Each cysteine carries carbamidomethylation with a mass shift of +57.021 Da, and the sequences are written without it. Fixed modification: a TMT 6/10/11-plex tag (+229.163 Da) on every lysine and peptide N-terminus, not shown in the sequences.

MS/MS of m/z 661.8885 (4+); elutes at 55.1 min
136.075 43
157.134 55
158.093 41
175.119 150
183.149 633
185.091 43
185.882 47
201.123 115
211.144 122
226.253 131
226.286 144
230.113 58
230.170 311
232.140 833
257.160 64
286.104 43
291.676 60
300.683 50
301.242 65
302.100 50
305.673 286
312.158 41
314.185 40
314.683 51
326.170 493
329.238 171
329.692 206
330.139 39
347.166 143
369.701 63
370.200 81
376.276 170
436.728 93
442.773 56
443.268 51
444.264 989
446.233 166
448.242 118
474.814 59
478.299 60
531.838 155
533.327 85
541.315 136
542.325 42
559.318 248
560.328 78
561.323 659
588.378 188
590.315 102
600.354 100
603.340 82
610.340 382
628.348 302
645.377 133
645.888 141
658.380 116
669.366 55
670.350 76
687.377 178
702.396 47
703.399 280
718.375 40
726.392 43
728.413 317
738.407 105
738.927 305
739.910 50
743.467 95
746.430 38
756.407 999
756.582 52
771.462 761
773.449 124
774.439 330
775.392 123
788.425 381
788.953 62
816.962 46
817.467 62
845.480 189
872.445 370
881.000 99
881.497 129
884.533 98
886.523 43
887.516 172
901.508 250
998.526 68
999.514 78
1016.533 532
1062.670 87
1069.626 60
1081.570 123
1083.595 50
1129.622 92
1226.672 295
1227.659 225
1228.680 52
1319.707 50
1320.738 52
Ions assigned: 376.276 y1 +K, 474.814 y4++ +TNK, 1062.670 y5 +N, 531.838 y5++, 588.378 y6++ +I, 645.888 y7++ +D, 703.399 y8++ +D, 738.927 y9++ +A, 816.962 y11++ +GV, 845.480 y12++ +G, 881.000 y13++ +A, 448.242 b2 +MS, 561.323 b3 +L, 658.380 b4 +P, 771.462 b5 +L, 884.533 b6 +L, 1069.626 b9 +AGG, 533.327 a3, 743.467 a5, 302.100 int ADD, 330.139 int NTN, 230.170 intact tag, 817.467 y11++ M+1, 881.497 y13++ M+1
Proposed peptides:
- MSLPLLAGGVADDINTNKK	99%
Modifications: only the fixed ones | Chemical formula: C108[13C]12H205N26[15N]3O34S | Theoretical neutral mass: 2643.5238 Da | Error: +0.4 ppm | Matched intensity: 25% | Bonds covered: 15 of 18 | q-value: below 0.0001 | Observed mass: 2643.525 Da | Residues the ladder does not order: M1-S2, T16-K18

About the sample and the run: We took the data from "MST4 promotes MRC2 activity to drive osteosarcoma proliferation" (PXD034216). Sample species: Homo sapiens. The sample: strain: SaOS-2; material: osteosarcoma cells; tmt mix: MST4 overexpression and empty vector control, three replicates each. Enzyme used for proteolysis: trypsin. Setup: Orbitrap Fusion, HCD.